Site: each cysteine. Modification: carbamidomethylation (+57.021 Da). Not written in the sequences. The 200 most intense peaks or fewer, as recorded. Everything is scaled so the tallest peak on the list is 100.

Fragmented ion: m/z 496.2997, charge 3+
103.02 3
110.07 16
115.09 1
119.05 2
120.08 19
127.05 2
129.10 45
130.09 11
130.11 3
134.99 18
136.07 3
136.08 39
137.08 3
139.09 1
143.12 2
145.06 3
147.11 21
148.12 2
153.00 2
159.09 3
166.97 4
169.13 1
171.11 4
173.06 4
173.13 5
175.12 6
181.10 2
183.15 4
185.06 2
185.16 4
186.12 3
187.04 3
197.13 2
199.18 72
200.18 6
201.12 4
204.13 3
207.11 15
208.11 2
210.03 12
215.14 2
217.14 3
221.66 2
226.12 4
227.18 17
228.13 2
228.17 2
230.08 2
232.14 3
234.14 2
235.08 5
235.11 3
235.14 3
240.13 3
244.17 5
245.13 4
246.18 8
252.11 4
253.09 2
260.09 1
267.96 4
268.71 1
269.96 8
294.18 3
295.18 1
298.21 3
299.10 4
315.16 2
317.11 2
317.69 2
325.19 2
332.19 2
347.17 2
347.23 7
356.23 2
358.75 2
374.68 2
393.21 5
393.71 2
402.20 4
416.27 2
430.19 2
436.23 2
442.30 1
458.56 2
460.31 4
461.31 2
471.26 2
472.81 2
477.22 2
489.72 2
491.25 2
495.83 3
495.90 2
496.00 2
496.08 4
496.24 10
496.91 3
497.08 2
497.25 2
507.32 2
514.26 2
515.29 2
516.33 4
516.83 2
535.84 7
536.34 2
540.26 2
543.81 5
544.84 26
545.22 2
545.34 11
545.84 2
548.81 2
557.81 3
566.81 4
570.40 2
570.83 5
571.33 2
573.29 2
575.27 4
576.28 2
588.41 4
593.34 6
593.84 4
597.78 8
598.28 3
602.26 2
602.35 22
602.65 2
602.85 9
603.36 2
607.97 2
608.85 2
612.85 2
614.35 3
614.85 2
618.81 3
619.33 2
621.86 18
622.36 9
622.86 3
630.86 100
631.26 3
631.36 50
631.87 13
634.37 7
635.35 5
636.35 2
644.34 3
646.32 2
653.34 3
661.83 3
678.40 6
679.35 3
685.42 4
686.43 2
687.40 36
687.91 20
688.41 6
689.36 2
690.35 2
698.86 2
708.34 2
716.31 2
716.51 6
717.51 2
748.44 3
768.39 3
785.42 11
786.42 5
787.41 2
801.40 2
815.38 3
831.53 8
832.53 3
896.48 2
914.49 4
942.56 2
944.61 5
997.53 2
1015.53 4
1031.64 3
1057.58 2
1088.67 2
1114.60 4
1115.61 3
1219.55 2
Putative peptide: ILGN[Deamidated]GSLDKKLTVK (prob. 0.99)
Modifications: deamidation on N4; Calculated mass: 1485.8766 Da; Error: +0.4 ppm; Share of listed intensity explained: 57%; Cleavages seen: 13 of 13; Protein match: Large ribosomal subunit protein uL15 (rplO, P0A0F5); Location: 111-124; Protein's organism: Staphylococcus aureus
Labelled peaks: 127.05 = int. GS-H2O; 129.10 = y1-H2O+; 130.09 = y1-NH3+; 130.11 = y1-H2O+ 13C; 143.12 = int. LG-CO; 145.06 = int. GS; 147.11 = y1+; 148.12 = y1+ 13C; 171.11 = int. LG; 173.06 = int. GN[Deamidated]; 173.13 = int. SL-CO; 197.13 = int. LT-H2O; 199.18 = a2+; 200.18 = a2+ 13C; 201.12 = int. SL; 215.14 = int. LT; 221.66 = y4-H2O++; 227.18 = b2+; 228.17 = y2-H2O+; 230.08 = int. GN[Deamidated]G; 246.18 = y2+; 260.09 = int. N[Deamidated]GS; 317.11 = int. GN[Deamidated]GS; 347.23 = y3+; 358.75 = y6++; 416.27 = y7++; 442.30 = y4-H2O+; 460.31 = y4+; 472.81 = y8++; 507.32 = y9-H2O++; 516.33 = y9++; 516.83 = y9++ 13C; 535.84 = y10-H2O++; 536.34 = y10-H2O++ 13C; 544.84 = y10++; 545.34 = y10++ 13C; 545.84 = y10++ 13C2; 570.40 = y5-H2O+; 570.83 = b11++; 588.41 = y5+; 593.34 = y11-H2O++; 593.84 = y11-H2O++ 13C; 602.35 = y11++; 602.85 = y11++ 13C; 603.36 = y11++ 13C2; 621.86 = y12-H2O++; 622.36 = y12-H2O++ 13C; 622.86 = y12-H2O++ 13C2; 630.86 = y12++; 631.36 = y12++ 13C; 631.87 = y12++ 13C2; 678.40 = y13-H2O++; 687.40 = y13++; 687.91 = y13++ 13C; 716.51 = y6+; 717.51 = y6+ 13C; 831.53 = y7+; 832.53 = y7+ 13C; 944.61 = y8+; 1031.64 = y9+; 1088.67 = y10+

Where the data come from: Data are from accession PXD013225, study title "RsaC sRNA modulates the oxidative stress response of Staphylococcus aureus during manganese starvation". The sample derives from Staphylococcus aureus. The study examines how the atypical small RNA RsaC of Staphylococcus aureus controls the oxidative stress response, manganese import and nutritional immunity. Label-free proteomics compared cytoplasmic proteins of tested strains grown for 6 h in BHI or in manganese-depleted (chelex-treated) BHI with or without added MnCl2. The sample: material: cytoplasmic proteins; method: label-free nanoLC-MS/MS. For digestion, trypsin was used.